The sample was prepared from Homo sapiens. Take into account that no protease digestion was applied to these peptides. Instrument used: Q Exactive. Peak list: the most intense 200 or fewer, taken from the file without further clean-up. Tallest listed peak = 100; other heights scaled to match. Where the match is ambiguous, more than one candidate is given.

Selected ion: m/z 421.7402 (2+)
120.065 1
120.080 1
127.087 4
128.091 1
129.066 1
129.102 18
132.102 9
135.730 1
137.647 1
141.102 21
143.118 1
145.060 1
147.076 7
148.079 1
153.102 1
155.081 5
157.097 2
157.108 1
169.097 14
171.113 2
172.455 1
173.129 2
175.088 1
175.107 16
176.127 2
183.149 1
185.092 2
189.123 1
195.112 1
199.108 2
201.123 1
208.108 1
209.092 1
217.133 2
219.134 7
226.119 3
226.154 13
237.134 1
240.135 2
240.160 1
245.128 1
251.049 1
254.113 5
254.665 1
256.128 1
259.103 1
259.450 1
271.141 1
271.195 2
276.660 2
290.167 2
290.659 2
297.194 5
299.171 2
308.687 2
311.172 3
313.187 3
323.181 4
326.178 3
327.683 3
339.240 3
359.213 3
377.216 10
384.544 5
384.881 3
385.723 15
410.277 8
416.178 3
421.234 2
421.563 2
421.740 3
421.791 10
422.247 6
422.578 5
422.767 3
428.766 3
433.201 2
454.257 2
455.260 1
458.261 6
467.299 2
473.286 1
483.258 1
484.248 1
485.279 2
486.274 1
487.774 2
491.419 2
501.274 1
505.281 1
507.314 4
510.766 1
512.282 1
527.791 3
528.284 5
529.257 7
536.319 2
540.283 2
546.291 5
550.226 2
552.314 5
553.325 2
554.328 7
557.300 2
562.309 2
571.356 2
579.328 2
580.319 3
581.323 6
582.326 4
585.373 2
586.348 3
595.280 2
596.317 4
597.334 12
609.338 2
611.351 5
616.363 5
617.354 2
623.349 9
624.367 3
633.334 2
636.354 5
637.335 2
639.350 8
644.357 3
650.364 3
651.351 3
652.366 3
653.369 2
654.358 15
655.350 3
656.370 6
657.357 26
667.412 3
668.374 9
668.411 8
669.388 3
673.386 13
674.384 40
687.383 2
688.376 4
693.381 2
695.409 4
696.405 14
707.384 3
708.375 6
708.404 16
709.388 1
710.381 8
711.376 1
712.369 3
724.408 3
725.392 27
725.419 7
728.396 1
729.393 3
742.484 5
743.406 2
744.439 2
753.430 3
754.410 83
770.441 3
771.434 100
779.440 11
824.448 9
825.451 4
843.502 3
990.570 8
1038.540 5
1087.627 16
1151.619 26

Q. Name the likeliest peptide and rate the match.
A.
* APKIGSNGV, probability 0.99

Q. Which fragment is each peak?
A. 771.434 (y8), 754.410 (y8-NH3), 674.384 (y7), 725.392 (b8), 657.357 (y7-NH3), 141.102 (a2), 175.107 (y2), 169.097 (b2), 226.154 (PK internal), 597.334 (PKIGSN internal), 377.216 (y8-H2O 2+), 668.374 (b7), 410.277 (b4), 554.328 (b6), 529.257 (y6-NH3), 708.375 (b8-NH3), 656.370 (y7-H2O), 528.284 (y6-H2O), 546.291 (y6), 297.194 (b3), 339.240 (PKI internal), 416.178 (y5-NH3), 421.740 (precursor 2+), 650.364 (b7-H2O), 707.384 (b8-H2O), 651.351 (b7-NH3), 326.178 (b7-NH3 2+), 753.430 (y8-H2O), 171.113 (IG internal), 157.097 (y2-H2O), 536.319 (b6-H2O), 467.299 (b5), 433.201 (y5), 271.141 (y3-H2O), 259.103 (GSN internal), 143.118 (IG-CO internal), 145.060 (GS internal)

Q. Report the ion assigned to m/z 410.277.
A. That peak, m/z 410.277, is b4: the first 4 residues (APKI), charge 1+.

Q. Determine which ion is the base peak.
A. m/z 771.434 is labelled y8, which refers to the last 8 residues (PKIGSNGV), charge 1+.